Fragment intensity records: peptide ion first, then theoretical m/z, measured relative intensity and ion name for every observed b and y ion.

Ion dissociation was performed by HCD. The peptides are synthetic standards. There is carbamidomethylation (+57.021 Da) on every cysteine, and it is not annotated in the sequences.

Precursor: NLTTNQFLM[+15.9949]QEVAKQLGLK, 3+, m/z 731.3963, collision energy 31
147.1128 179 y1
228.1343 871 b2
260.1969 128 y2
317.2183 256 y3
329.1819 230 b3
430.3024 179 y4
558.3610 179 y5
630.8527 205 y11++
686.4559 179 y6
687.3947 256 y12++
757.4930 307 y7
760.9289 487 y13++
824.9582 179 y14++
856.5615 230 y8
881.9797 384 y15++
932.5035 487 y16++
983.0273 999 y17++
985.6041 154 y9
1113.6626 205 y10
1260.6980 154 y11
1373.7821 102 y12

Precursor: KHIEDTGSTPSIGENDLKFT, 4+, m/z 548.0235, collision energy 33
120.0655 999 y1
266.1612 200 b2
267.1339 485 y2
312.1610 86 b5++
362.6848 86 b6++
369.1951 86 y6++
379.2452 228 b3
385.1877 57 b11+++
391.1956 86 b7++
395.2289 770 y3
434.7116 143 b8++
462.2271 171 y8++
485.2354 514 b9++
508.3130 371 y4
518.7691 29 y9++
533.7618 200 b10++
577.2778 542 b11++
610.8115 114 y11++
623.3399 285 y5
633.8199 57 b12++
662.3306 143 b13++
724.3624 86 b6
726.8519 29 b14++
737.3828 314 y6
781.3839 143 b7
841.3868 57 b16++
866.4254 86 y7
868.4159 228 b8
923.4469 285 y8
969.4636 514 b9
1153.5483 86 b11

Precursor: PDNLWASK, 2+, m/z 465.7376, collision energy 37
147.1128 460 y1
213.0870 649 b2
234.1448 999 y2
305.1819 809 y3
327.1299 909 b3
440.2140 300 b4
491.2613 649 y4
604.3453 170 y5
626.2933 50 b5
697.3304 80 b6
718.3882 230 y6
833.4152 480 y7

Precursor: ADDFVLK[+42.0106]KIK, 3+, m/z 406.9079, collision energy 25
147.1128 70 y1
187.0713 190 b2
260.1969 40 y2
302.0983 50 b3
336.2444 70 y5++
385.7786 120 y6++
388.2918 60 y3
449.1667 20 b4
459.3128 300 y7++
516.8262 809 y8++
558.3973 150 y4
574.3397 999 y9++
671.4814 300 y5
770.5499 170 y6
917.6182 20 y7

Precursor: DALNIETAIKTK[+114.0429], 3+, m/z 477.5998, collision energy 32
187.0713 420 b2
261.1557 20 y1
300.1554 210 b3
302.1949 50 y4++
362.2034 20 y2
388.2372 20 y6++
414.1983 400 b4
490.2984 999 y3
527.2824 210 b5
566.3220 10 y9++
603.3824 689 y4
622.8641 10 y10++
656.3250 30 b6
674.4196 410 y5
775.4672 619 y6
828.4098 10 b8
904.5098 300 y7
1017.5939 90 y8
1131.6368 20 y9

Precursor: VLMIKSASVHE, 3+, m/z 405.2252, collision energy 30
148.0604 50 y1
213.1598 310 b2
285.1194 919 y2
344.2002 30 b3
379.1956 539 y7++
384.1878 120 y3
435.7376 230 y8++
471.2198 170 y4
501.2579 549 y9++
542.2569 200 y5
557.7999 400 y10++
629.2889 999 y6
757.3839 799 y7
830.4804 80 b8
870.4680 270 y8
1001.5084 20 y9

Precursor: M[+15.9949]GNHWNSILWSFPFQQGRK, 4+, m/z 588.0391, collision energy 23
378.6477 20 b6++
422.1638 182 b7++
427.5560 91 y10+++
430.7405 121 y7++
465.2507 91 y11+++
478.7058 111 b8++
504.2747 101 y8++
535.2478 91 b9++
547.7907 444 y9++
628.2875 40 b10++
640.8304 949 y10++
671.8035 10 b11++
697.3724 999 y11++
734.7046 20 y18+++
753.9144 61 y12++
756.2882 30 b6
797.4304 50 y13++
843.3203 212 b7
854.4519 10 y14++
860.4737 61 y7
956.4043 172 b8
1069.4884 81 b9
1094.5741 20 y9

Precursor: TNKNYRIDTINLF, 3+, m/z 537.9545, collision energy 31
166.0863 999 y1
216.0979 150 b2
279.1703 160 y2
344.1928 30 b3
389.2037 10 b6++
445.7458 20 b7++
458.2358 30 b4
503.2592 210 b8++
553.7831 729 b9++
610.3251 340 b10++
667.3466 919 b11++
723.8886 90 b12++
777.4002 30 b6
890.4843 30 b7
1005.5112 80 b8
1106.5588 60 b9
1219.6429 60 b10
1333.6859 100 b11

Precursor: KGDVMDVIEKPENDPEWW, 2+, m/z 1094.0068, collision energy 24
391.1765 143 y2
531.2595 71 b5
617.2719 785 y4
646.2865 214 b6
745.3549 214 b7
785.8745 71 b14++
858.4390 214 b8
898.9222 428 b16++
987.4816 214 b9
991.9619 999 b17++
1072.4370 428 y8
1115.5765 357 b10
1200.5320 143 y9

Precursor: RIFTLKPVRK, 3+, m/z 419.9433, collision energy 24
147.1128 10 y1
250.1712 220 y4++
314.2187 60 y5++
370.7607 10 y6++
380.2474 10 b6++
402.2823 20 y3
417.2609 30 b3
428.7738 20 b7++
499.3351 999 y4
518.3085 160 b4
556.3586 10 b9++
627.4301 70 y5
631.3926 659 b5
759.4875 110 b6